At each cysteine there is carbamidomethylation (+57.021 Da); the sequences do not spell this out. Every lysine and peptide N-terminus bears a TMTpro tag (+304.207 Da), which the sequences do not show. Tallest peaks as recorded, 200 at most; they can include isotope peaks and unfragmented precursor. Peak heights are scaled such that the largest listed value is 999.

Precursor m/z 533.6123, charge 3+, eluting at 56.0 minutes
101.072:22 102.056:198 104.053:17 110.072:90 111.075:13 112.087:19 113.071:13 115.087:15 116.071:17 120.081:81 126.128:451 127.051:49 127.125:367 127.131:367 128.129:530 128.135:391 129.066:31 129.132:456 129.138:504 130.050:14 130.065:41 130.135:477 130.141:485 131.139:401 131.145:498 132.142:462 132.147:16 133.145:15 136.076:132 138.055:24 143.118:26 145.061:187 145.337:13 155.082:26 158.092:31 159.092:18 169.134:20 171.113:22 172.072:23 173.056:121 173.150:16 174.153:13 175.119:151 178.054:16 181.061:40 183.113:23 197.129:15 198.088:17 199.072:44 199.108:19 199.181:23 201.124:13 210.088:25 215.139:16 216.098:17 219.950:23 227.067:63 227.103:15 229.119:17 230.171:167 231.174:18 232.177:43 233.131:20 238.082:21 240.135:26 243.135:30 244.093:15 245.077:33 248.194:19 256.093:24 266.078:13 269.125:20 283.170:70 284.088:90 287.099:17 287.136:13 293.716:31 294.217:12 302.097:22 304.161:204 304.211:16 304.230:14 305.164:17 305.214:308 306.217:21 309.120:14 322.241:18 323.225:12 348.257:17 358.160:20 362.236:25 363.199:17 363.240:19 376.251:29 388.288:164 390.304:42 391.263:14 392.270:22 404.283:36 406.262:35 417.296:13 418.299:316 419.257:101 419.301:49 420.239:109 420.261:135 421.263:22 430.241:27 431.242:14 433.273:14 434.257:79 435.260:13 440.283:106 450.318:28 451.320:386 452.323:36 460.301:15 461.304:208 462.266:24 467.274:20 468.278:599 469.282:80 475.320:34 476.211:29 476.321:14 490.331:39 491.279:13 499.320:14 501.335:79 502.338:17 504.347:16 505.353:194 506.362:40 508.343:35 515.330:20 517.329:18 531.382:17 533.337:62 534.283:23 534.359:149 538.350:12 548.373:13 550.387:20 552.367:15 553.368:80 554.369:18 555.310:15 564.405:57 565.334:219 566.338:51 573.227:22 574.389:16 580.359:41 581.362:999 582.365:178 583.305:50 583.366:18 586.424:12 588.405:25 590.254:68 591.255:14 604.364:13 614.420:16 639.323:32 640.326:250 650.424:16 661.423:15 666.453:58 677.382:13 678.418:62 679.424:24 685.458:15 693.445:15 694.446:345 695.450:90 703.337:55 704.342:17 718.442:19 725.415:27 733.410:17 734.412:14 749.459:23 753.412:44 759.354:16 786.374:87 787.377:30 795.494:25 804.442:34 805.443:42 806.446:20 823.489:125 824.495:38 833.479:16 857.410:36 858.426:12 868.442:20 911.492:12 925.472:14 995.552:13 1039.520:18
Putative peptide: LM(ox)IAM(ox)LNGDER
Estimated probability: 0.90
Modified residues: oxidation on M2 and oxidation on M5
Elemental formula: C60[13C]7H116N16[15N]2O22S2
Theoretical neutral mass: 1597.8129 Da
Precursor error: +1.4 ppm
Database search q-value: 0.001
Residues the ladder does not order: G8-D9
Peaks accounted for: 175.119 [y1]; 304.161 [y2]; 476.211 [y4]; 590.254 [y5]; 703.337 [y6]; 418.299 [b1]; 565.334 [b2]; 678.418 [b3]; 749.459 [b4]; 158.092 [y1-NH3]; 287.136 [y2-NH3]; 573.227 [y5-NH3]; 786.374 [y7-CH4SO]; 857.410 [y8-CH4SO]; 501.335 [b2-CH4SO]; 614.420 [b3-CH4SO]; 685.458 [b4-CH4SO]; 390.304 [a1]; 650.424 [a3]; 102.056 [Imm-E]; 104.053 [Imm-M]; 112.087 [Imm-R-NH3]; 305.214 [tag ion]; 126.128 [reporter]; 127.125 [reporter]; 127.131 [reporter]; 128.129 [reporter]; 128.135 [reporter]; 129.132 [reporter]; 129.138 [reporter]; 130.135 [reporter]; 130.141 [reporter]; 131.139 [reporter]; 131.145 [reporter]; 132.142 [reporter]; 132.147 [reporter]; 133.145 [reporter]; 305.164 [y2 M+1]; 306.217 [tag ion M+1]; 419.301 [b1 M+1]; 502.338 [b2-CH4SO M+1]; 566.338 [b2 M+1]; 591.255 [y5 M+1]; 679.424 [b3 M+1]; 704.342 [y6 M+1]; 787.377 [y7-CH4SO M+1]
Probable co-eluting peptide: EGIEAIHLPTGR, charge 3, m/z 532.97; its peaks: 430.241 [y4]; 491.279 [b2]; 604.364 [b3]; 733.410 [b4]; 804.442 [b5]

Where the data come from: This sample is of Arabidopsis thaliana origin. Sample conditions: material: seedlings; medium: MS solid medium. enzyme=trypsin. MS2 spectra: HCD, acquired on Q Exactive HF.